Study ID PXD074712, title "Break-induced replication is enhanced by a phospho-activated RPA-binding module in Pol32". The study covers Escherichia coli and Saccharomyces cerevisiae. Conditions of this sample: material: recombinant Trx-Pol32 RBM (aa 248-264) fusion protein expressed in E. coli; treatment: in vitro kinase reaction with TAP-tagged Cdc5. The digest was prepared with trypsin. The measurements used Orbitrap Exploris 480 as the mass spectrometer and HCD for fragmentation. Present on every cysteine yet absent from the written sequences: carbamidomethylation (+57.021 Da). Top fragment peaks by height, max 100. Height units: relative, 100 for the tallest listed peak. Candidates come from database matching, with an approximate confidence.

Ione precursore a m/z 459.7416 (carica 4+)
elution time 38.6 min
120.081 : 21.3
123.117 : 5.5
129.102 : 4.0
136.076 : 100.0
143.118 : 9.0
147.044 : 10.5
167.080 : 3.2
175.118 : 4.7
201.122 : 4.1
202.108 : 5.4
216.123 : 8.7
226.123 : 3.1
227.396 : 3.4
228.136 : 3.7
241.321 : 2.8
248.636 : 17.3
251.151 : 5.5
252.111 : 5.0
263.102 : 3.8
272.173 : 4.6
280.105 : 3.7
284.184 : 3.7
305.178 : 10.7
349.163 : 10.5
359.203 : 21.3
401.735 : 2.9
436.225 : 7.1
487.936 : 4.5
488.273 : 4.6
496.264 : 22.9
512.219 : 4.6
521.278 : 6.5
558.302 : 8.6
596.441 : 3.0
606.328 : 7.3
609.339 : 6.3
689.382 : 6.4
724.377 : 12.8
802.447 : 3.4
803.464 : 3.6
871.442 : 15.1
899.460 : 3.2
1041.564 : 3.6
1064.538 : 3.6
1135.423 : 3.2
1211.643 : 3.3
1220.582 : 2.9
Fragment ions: 175.118 y1; 272.173 y2; 359.203 y3; 496.264 y4; 248.636 y4++; 609.339 y5; 305.178 y5++; 724.377 y6; 871.442 y7; 436.225 y7++; 1041.564 y9; 521.278 y9++; 1211.643 y11; 606.328 y11++; 487.936 y13+++; 558.302 y15+++; 512.219 b4; 228.136 int(GLG); 251.151 int(HI); 252.111 int(NH); 263.102 int(FD); 349.163 int(PNH); 120.081 imm(F); 136.076 imm(Y); 488.273 y13+++ M+1
Assignment: YPNHIGLGLFDIHSPR, probability 90%
Formula: C85H126N24O22
Share of listed intensity explained: 76%
Backbone bonds with an ion: 12 of 15
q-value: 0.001
Species: Saccharomyces cerevisiae
Neutral mass: 1834.937 Da
Order taken from the database: P2-N3, G6-L7, G8-L9